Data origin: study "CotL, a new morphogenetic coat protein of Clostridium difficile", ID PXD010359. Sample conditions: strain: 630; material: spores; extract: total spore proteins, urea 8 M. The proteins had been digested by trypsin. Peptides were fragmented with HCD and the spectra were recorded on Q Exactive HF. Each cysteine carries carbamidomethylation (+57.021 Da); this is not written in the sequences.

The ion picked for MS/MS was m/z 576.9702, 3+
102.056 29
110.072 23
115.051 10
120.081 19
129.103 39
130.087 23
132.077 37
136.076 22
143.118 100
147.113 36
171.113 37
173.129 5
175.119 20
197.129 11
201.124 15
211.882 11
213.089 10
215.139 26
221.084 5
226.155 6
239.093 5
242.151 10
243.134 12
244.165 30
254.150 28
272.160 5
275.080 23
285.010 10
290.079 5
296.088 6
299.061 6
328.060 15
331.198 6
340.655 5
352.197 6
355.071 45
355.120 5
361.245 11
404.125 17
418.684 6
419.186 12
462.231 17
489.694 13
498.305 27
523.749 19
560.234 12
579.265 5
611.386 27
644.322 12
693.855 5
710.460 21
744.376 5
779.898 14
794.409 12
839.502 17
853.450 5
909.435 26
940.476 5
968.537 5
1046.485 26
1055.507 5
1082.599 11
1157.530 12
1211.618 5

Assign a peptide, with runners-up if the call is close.
AVATVIQHN(deam)TSGFASPK
Confidence: 0.98

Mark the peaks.
- 147.113: y1
- 244.165: y2
- 331.198: y3
- 794.409: y8
- 909.435: y9
- 1046.485: y10
- 523.749: y10(2+)
- 644.322: y12(2+)
- 693.855: y13(2+)
- 744.376: y14(2+)
- 779.898: y15(2+)
- 171.113: b2
- 242.151: b3
- 129.103: y1-H2O
- 130.087: y1-NH3
- 226.155: y2-H2O
- 1157.530: y11-NH3
- 579.265: y11-NH3(2+)
- 143.118: a2
- 254.150: int VAT-H2O
- 272.160: int VAT
- 110.072: Imm-H
- 120.081: Imm-F

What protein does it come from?
ABC-type transport system, extracellular solute-binding protein (CD630_19790, Q187U0), residues 116 to 132.

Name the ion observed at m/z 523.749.
The peak at m/z 523.749 comes from y10(2+), that is, the last 10 residues (HNTSGFASPK), charge 2+.